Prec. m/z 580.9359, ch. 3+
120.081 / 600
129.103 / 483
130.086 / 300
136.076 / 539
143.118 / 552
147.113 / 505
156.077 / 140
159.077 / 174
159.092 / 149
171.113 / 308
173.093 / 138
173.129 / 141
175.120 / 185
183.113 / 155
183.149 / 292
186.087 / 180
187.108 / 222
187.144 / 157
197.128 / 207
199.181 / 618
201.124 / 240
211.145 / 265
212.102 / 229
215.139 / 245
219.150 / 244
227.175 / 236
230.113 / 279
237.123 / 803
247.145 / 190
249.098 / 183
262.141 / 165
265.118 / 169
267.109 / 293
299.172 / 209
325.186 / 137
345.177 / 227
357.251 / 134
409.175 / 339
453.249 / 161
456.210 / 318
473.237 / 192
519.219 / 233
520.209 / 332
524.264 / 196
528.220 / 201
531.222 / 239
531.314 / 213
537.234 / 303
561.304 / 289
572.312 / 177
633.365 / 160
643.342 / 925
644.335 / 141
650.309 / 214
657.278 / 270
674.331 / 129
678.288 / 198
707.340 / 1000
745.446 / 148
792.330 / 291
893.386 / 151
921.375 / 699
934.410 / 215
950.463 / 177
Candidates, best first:
* TYEHFNEIGIQM[Oxidation]DK (confidence 0.99)
Modifications: oxidation on M12
Calculated monoisotopic mass: 1739.7825 Da
Precursor error: +1.9 ppm
Share of listed intensity explained: 51%
Cleavages seen: 11 of 13
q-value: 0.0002
From protein: NADPH--cytochrome P450 reductase (emb-8, Q09590)
Location: 170-183
Protein's organism: Caenorhabditis elegans
Order not fixed by the main ion series: T1-Y2, G9-I10
Assigned peaks: 707.340 -> y6, 643.342 -> y6-CH4SO, 237.123 -> a2, 921.375 -> b7, 120.081 -> imm F, 136.076 -> imm Y, 147.113 -> y1, 129.103 -> y1-H2O, 409.175 -> y3, 520.209 -> y4-NH3, 537.234 -> y4, 130.086 -> y1-NH3, 792.330 -> b6, 531.222 -> b4, 519.219 -> y4-H2O, 345.177 -> y3-CH4SO, 299.172 -> internal-GIQ, 528.220 -> internal-EHFN, 678.288 -> b5, 473.237 -> y4-CH4SO, 265.118 -> b2, 262.141 -> y2, 893.386 -> a7, 674.331 -> y11++

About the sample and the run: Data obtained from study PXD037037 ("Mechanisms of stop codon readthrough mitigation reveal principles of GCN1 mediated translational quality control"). Organisms in this study: Caenorhabditis elegans and Homo sapiens. Digestion protease: trypsin. Note that the data were acquired on Q Exactive HF with HCD fragmentation.